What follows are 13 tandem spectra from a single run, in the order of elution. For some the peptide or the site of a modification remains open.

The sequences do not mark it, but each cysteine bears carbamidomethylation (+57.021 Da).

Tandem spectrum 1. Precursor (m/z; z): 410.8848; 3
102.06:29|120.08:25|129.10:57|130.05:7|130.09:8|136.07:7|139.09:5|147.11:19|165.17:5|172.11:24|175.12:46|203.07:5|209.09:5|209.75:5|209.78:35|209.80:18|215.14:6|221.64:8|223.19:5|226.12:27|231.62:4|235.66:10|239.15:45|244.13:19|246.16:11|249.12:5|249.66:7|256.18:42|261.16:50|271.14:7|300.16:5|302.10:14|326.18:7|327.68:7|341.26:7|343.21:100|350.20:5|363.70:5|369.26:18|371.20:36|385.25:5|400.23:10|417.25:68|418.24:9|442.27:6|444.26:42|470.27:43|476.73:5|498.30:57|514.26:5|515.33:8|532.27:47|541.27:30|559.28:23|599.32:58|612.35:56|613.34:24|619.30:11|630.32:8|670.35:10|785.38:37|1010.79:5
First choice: VRDVEADTPAR at M+2
Estimated probability: 0.99
Annotation:
- y1, 175.12
- y2, 246.16
- y3, 343.21
- y3 2+, 172.11
- y4, 444.26
- y5, 559.28
- y6, 630.32
- b2, 256.18
- b3, 371.20
- b4, 470.27
- b5, 599.32
- b5 2+, 300.16
- b6, 670.35
- b7, 785.38
- y3-NH3, 326.18
- y5-H2O, 541.27
- y5-H2O 2+, 271.14
- b2-NH3, 239.15
- b2-NH3 2+, 120.08
- a4, 442.27
- immonium E, 102.06

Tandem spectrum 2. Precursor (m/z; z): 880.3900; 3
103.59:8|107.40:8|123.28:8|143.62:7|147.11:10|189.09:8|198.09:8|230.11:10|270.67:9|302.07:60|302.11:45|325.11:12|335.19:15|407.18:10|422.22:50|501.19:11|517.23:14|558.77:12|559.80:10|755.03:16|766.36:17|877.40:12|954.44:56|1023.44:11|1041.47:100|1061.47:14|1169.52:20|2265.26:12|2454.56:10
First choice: VSGSADTSATTTSSDTQSSTNTESSTK at M+1
Estimated probability: 0.90
Annotation:
- y1, 147.11
- y3, 335.19
- y4, 422.22
- y7, 766.36
- y9, 954.44
- y10, 1041.47
- y11, 1169.52
- y21 2+, 1061.47
- b6, 517.23
- b10, 877.40
- y10-H2O, 1023.44
- int(TS), 189.09
- int(TQ), 230.11

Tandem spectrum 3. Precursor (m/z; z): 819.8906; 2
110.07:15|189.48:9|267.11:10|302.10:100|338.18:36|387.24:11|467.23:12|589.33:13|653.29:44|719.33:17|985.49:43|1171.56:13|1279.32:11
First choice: TVHEGEPSPDGQGSLK at M+1
Estimated probability: 0.90
Annotation:
- y6, 589.33
- y10, 985.49
- y12, 1171.56
- y14 2+, 719.33
- b3, 338.18
- b4, 467.23
- b6, 653.29
- int(HE), 267.11
- immonium H, 110.07

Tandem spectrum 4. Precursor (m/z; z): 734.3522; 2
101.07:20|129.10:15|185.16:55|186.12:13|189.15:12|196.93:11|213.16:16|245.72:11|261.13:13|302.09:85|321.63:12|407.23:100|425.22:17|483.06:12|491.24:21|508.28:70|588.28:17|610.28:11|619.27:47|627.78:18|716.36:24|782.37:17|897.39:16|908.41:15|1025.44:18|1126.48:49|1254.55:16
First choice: LVQTQDGHYYSR at M+1
Estimated probability: 0.99
Annotation:
- y3, 425.22
- y4, 588.28
- y6, 782.37
- y7, 897.39
- y10, 1254.55
- y10 2+, 627.78
- b2, 213.16
- y10-NH3 2+, 619.27
- a2, 185.16
- immonium Q, 101.07

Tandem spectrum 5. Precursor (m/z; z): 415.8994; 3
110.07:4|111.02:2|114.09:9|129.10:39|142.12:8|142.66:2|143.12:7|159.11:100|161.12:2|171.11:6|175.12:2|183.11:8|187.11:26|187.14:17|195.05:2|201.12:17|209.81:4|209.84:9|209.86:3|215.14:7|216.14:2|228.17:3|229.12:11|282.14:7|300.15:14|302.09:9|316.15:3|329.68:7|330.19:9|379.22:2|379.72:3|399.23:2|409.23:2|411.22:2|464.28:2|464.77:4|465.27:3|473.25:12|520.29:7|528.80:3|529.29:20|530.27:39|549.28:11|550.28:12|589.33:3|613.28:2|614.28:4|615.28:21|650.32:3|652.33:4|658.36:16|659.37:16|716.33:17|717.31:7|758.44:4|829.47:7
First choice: SVEVAVKGPGSGR at M+3
Estimated probability: 0.99
Annotation:
- y1, 175.12
- y5, 473.25
- y6, 530.27
- y7, 658.36
- y7 2+, 329.68
- y8 2+, 379.22
- y10 2+, 464.28
- y11 2+, 528.80
- b2, 187.11
- b3, 316.15
- a2, 159.11
- precursor-NH3 3+, 409.23
- int(EVA-H2O), 282.14
- int(EVA), 300.15
- int(VEVA), 399.23
- y7 2+ 13C, 330.19
- y8 2+ 13C, 379.72
- y10 2+ 13C, 464.77
- y11 2+ 13C, 529.29
- y7 13C, 659.37

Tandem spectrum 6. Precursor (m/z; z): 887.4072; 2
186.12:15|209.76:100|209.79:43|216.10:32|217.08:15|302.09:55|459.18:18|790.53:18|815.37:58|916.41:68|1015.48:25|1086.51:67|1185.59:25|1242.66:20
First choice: NTNEEVAVTGFSYGER at M+1
Estimated probability: 0.90
Annotation:
- y7, 815.37
- y8, 916.41
- y10, 1086.51
- y11, 1185.59
- b2, 216.10
- b4, 459.18
- b10, 1015.48

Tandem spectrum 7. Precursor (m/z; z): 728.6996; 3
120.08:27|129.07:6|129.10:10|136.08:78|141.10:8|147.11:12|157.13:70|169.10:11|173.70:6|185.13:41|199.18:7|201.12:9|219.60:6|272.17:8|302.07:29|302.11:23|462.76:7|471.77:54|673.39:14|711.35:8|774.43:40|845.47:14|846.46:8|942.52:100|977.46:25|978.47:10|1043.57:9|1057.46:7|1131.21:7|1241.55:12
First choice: AIEEGKSDFYTPATGINELK at M+1
Estimated probability: 0.90
Annotation:
- y1, 147.11
- y6, 673.39
- y7, 774.43
- y8, 845.47
- y9, 942.52
- y9 2+, 471.77
- y10, 1043.57
- b2, 185.13
- b9, 977.46
- b11, 1241.55
- y1-H2O, 129.10
- y9-H2O 2+, 462.76
- a2, 157.13
- int(PA-CO), 141.10
- int(PA), 169.10
- immonium F, 120.08
- immonium Y, 136.08

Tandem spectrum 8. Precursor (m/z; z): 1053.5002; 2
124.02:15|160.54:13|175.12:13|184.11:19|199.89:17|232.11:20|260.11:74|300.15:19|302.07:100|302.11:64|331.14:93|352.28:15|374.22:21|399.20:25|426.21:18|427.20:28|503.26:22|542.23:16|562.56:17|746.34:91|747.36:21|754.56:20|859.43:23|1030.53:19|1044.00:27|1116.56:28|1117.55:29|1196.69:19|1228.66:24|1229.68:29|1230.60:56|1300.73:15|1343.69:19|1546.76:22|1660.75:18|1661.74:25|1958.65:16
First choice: QMAIDSDLNSGLINEEQAR at M+2
Estimated probability: 0.99
Annotation:
- y1, 175.12
- y3, 374.22
- y4, 503.26
- y6, 746.34
- y7, 859.43
- y10, 1116.56
- y11, 1230.60
- y12, 1343.69
- b2, 260.11
- b3, 331.14
- b4-H2O, 426.21
- b4-NH3, 427.20
- a2, 232.11
- int(AID), 300.15

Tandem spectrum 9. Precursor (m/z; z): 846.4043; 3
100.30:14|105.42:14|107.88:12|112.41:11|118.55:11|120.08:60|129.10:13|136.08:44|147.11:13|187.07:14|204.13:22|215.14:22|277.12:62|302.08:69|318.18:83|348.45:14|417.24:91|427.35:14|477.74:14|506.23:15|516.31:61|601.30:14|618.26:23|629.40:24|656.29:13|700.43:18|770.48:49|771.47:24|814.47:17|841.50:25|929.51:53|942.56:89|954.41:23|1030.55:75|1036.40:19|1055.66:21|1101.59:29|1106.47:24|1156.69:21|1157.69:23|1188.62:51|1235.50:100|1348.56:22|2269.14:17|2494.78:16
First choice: YDTAHGQFDAEISATDNALVVNGK at M+1
Estimated probability: 0.99
Annotation:
- y1, 147.11
- y2, 204.13
- y3, 318.18
- y4, 417.24
- y5, 516.31
- y6, 629.40
- y7, 700.43
- y8, 814.47
- y9, 929.51
- y10, 1030.55
- y11, 1101.59
- y12, 1188.62
- b10, 1106.47
- b11, 1235.50
- b11 2+, 618.26
- b12, 1348.56
- b18 2+, 954.41
- y1-H2O, 129.10
- int(DA), 187.07
- immonium F, 120.08
- immonium Y, 136.08

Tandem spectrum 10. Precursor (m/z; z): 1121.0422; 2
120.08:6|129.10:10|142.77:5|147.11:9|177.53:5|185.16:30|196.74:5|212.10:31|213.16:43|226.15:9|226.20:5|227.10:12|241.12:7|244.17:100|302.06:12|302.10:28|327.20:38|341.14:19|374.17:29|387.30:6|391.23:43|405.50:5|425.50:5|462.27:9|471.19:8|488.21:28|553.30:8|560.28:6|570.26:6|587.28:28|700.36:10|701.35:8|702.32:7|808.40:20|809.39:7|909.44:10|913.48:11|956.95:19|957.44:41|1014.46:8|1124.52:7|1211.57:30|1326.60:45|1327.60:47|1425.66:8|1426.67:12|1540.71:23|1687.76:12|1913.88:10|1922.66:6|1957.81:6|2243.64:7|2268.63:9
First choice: VINPEFN(+0.98)VDSSQTGSAMAFPK at M+1
Estimated probability: 0.65
Alternatives: VINPEFNVDSSQTGSAMAFPK at M+2 - 0.25
A deamidated peptide is hard to tell from a heavier isotope of the unmodified one.
Annotation, assuming the first:
- y1, 147.11
- y2, 244.17
- y3, 391.23
- y4, 462.27
- y8, 808.40
- y9, 909.44
- y11, 1124.52
- y12, 1211.57
- y13, 1326.60
- y14, 1425.66
- y15, 1540.71
- y16, 1687.76
- y18, 1913.88
- y18 2+, 957.44
- y19 2+, 1014.46
- b2, 213.16
- b3, 327.20
- b5, 553.30
- b6, 700.36
- y1-H2O, 129.10
- y2-H2O, 226.15
- a2, 185.16
- int(NP), 212.10
- int(PE), 227.10
- int(NPE), 341.14
- int(PEF), 374.17
- int(NPEF), 488.21
- immonium F, 120.08
- y13 13C, 1327.60
- y14 13C, 1426.67

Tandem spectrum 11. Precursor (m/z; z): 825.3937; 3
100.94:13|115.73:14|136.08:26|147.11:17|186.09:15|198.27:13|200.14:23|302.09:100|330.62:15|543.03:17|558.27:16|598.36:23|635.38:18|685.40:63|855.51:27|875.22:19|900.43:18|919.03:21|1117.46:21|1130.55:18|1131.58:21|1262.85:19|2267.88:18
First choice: M(+15.99)SHAELSDTELLDCGISPNLVR at M+1
Estimated probability: 0.60
Annotation:
- y5, 598.36
- y6, 685.40
- y8, 855.51
- y10, 1130.55
- b10, 1117.46

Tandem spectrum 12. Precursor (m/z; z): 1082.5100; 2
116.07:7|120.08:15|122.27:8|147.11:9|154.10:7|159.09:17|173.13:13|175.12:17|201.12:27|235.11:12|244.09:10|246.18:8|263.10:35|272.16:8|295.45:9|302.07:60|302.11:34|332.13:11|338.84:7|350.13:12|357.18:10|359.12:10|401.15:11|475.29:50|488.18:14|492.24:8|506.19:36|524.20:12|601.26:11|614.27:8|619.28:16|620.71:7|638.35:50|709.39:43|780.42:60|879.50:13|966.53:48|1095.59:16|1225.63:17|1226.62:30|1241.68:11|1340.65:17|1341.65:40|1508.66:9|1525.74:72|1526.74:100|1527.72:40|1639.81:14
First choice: FDSSSIGQDMQSVAAYGTAVK at M+2
Estimated probability: 0.98
Annotation:
- y1, 147.11
- y2, 246.18
- y5, 475.29
- y6, 638.35
- y7, 709.39
- y8, 780.42
- y9, 879.50
- y10, 966.53
- y12, 1225.63
- y13, 1340.65
- y15, 1525.74
- b2, 263.10
- b3, 350.13
- b5, 524.20
- b3-H2O, 332.13
- b5-H2O, 506.19
- b6-H2O, 619.28
- a2, 235.11
- int(SI-CO), 173.13
- int(SI), 201.12
- int(QD), 244.09
- int(TAV), 272.16
- immonium F, 120.08
- y12 13C, 1226.62
- y13 13C, 1341.65
- y15 13C, 1526.74

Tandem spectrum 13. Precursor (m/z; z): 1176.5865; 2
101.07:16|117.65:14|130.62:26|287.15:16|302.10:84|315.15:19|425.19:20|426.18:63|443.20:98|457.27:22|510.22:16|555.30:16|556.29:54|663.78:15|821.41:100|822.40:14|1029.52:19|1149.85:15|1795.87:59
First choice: QWQIPLSSNYAEIPTIM(+15.99)SEK at M+1
Estimated probability: 0.90
Annotation:
- y4, 510.22
- y7, 821.41
- y16, 1795.87
- b2, 315.15
- b3, 443.20
- b4, 556.29
- b3-H2O, 425.19
- b3-NH3, 426.18
- a1, 101.07
- a2, 287.15

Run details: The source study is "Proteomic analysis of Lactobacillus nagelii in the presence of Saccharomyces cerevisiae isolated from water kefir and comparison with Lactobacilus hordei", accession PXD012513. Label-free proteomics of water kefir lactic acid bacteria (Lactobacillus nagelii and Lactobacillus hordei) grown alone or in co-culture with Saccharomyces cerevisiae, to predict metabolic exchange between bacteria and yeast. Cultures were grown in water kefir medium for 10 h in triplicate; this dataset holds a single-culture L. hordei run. Cultures TCA-precipitated, acetone washed, urea lysis with glass-bead disruption, DTT reduction, chloroacetamide alkylation, trypsin digestion, C18 desalting; nanoLC C18 120 min gradient on Q Exactive HF, data-dependent HCD, label-free. Experimental condition: organism: Liquorilactobacillus hordei; strain: TMW 1.1822; material: whole culture cells; treatment: none (single culture); time: 10 hour; medium: water kefir medium. Cleaved with trypsin. These are HCD spectra acquired on Q Exactive HF.